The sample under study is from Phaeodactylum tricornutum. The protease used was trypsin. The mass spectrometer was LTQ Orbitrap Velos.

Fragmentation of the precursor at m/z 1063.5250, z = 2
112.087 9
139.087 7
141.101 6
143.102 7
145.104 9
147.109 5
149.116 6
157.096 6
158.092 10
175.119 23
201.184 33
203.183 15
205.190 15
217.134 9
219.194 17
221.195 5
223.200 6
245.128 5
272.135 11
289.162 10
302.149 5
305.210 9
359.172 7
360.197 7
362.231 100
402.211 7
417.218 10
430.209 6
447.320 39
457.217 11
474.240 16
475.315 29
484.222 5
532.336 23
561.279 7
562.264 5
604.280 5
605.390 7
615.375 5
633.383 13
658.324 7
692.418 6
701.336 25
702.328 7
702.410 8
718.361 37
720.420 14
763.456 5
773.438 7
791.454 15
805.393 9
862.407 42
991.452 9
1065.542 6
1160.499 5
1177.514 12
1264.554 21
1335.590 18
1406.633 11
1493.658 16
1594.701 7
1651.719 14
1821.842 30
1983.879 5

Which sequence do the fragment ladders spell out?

Taking the precursor at m/z 1063.5250 with its charge of 2+, we get a neutral mass of 2125.035 Da.

y series, reading in from the C-terminus, initial value water plus a proton (19.018):
y1 175.119: +156.101 = R
y ion 289.162: +114.043 = maybe N, or G + G
y ion 360.197: +71.035 = A
y ion 417.218: +57.021 = G
y ion 474.240: +57.022 = G
y ion 718.361: +244.121 = tentatively F + P, or L/I + M, order unknown
y ion 805.393: +87.032 = S
y ion 862.407: +57.014 = G
y ion 991.452: +129.045 = E
y ion 1177.514: +186.062 = tentatively W, or A + D, or E + G, order unknown
y ion 1264.554: +87.040 = S
y ion 1335.590: +71.036 = A
y ion 1406.633: +71.043 = A
y ion 1493.658: +87.025 = S
y ion 1594.701: +101.043 = T
y ion 1651.719: +57.018 = G
The whole peptide (MH+) lies 474.32 above the last y ion, matching tentatively A + V, or G + L/I, after taking off the terminal +304.21, order unknown

b series from the N-terminal end, starting value H+ (1.007):
b1 362.231: +361.224 = G with the terminal +304.21
b2 475.315: +113.084 = L/I
b3 532.336: +57.021 = G
b4 633.383: +101.047 = T
b5 720.420: +87.037 = S
b6 791.454: +71.034 = A

Partial sequence: [+304.2054]-GLGTSAAS[gap 186.062]EGS[gap 244.121]GGA[gap 114.043]R. Each L may be isoleucine.

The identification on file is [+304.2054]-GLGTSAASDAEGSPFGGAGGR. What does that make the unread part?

186.062 = DA (calculated 186.064)
244.121 = PF (calculated 244.121)
114.043 = GG (calculated 114.043)
The whole peptide comes to 2125.034 Da, against 2125.035 measured.

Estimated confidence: confident
Assigned peaks: 175.119 [y1] | 289.162 [y3] | 360.197 [y4] | 417.218 [y5] | 474.240 [y6] | 718.361 [y8] | 805.393 [y9] | 862.407 [y10] | 991.452 [y11] | 1177.514 [y13] | 1264.554 [y14] | 1335.590 [y15] | 1406.633 [y16] | 1493.658 [y17] | 1594.701 [y18] | 1651.719 [y19] | 362.231 [b1] | 475.315 [b2] | 532.336 [b3] | 633.383 [b4] | 720.420 [b5] | 791.454 [b6] | 158.092 [y1-NH3] | 272.135 [y3-NH3] | 457.217 [y6-NH3] | 604.280 [y7-NH3] | 701.336 [y8-NH3] | 1160.499 [y13-NH3] | 615.375 [b4-H2O] | 702.410 [b5-H2O] | 773.438 [b6-H2O] | 447.320 [a2] | 605.390 [a4] | 692.418 [a5] | 763.456 [a6] | 217.134 [int(PF-CO)] | 245.128 [int(PF)] | 302.149 [int(PFG)] | 359.172 [int(PFGG)] | 430.209 [int(PFGGA)] | 112.087 [Imm-R-NH3] | 305.210 [cleaved tag]